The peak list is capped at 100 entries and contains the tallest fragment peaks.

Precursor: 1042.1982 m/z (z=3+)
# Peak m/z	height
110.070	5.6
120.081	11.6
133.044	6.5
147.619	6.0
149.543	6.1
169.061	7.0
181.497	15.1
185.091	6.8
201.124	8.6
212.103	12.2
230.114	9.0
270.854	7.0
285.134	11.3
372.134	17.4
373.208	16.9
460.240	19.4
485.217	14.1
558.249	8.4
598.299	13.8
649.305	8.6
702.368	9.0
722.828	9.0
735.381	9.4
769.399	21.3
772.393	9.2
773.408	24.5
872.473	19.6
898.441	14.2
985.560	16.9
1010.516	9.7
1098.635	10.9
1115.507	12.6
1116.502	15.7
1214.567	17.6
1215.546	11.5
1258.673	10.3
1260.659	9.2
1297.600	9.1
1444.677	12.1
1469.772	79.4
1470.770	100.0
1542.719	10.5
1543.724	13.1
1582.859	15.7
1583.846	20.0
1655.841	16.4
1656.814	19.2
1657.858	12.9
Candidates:
1. FHSGQLVEGC[Carbamidomethyl]VTQVLPNC[Carbamidomethyl]LLVALESPEK 99%
Modifications: carbamidomethylation on C10 and carbamidomethylation on C18; Calculated monoisotopic mass: 3123.5733 Da; Precursor error: -0.2 ppm; Matched intensity: 79%; From protein: Pre-rRNA processing protein (TGME49_225125, S8GF05); Location: 1320-1347; Protein's organism: Toxoplasma gondii; Measured neutral mass: 3123.573 Da
Assignments: 110.070 is immonium H | 120.081 is immonium F | 133.044 is immonium C(cam) | 185.091 is SP internal | 201.124 is VT internal | 212.103 is PN internal | 230.114 is TQ internal | 285.134 is b2 | 372.134 is PNC[Carbamidomethyl] internal | 373.208 is y3 | 460.240 is y4 | 485.217 is LPNC[Carbamidomethyl] internal | 558.249 is b10^2 | 598.299 is PNC[Carbamidomethyl]LL internal | 649.305 is b12-H2O^2 | 702.368 is y6 | 735.381 is y13^2 | 769.399 is b7 | 773.408 is y7 | 872.473 is y8 | 898.441 is b8 | 985.560 is y9 | 1098.635 is y10 | 1115.507 is b10 | 1116.502 is b10 13C | 1214.567 is b11 | 1258.673 is y11 | 1297.600 is b12-H2O | 1469.772 is y13 | 1470.770 is y13 13C | 1542.719 is b14 | 1543.724 is b14 13C | 1582.859 is y14 | 1655.841 is b15

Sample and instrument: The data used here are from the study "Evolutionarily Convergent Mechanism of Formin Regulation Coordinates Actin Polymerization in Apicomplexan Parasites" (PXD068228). Organism: Toxoplasma gondii ME49. Sample details: strain: ME49; extract: in-gel tryptic digest. Proteolytic enzyme: trypsin. Spectra from Orbitrap Eclipse.